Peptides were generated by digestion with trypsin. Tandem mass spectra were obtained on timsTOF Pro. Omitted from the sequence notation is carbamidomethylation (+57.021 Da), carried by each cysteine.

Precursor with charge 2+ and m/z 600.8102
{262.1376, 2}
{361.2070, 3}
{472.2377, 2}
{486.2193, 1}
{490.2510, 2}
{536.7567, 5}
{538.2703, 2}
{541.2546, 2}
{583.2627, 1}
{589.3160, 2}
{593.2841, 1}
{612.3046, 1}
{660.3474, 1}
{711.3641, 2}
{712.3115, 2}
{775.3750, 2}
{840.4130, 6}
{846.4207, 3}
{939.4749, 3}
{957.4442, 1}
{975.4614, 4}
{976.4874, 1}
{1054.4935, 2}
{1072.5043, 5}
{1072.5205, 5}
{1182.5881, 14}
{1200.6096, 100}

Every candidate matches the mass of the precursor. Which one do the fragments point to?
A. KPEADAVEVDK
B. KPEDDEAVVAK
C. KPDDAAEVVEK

A fits best. Ion matches (b and y): 16 for A, 5 for B and 4 for C.

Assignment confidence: very high, 99%
Matched peaks:
262.1376 y2 +DK
361.2070 y3 +V
490.2510 y4 +E
589.3160 y5 +V
660.3474 y6 +A
775.3750 y7 +D
846.4207 y8 +A
975.4614 y9 +E
1072.5205 y10 +P
536.7567 y10²⁺
541.2546 b5
612.3046 b6 +A
711.3641 b7 +V
840.4130 b8 +E
939.4749 b9 +V
1054.4935 b10 +D
472.2377 y4-H2O
957.4442 y9-H2O
1200.6096 precursor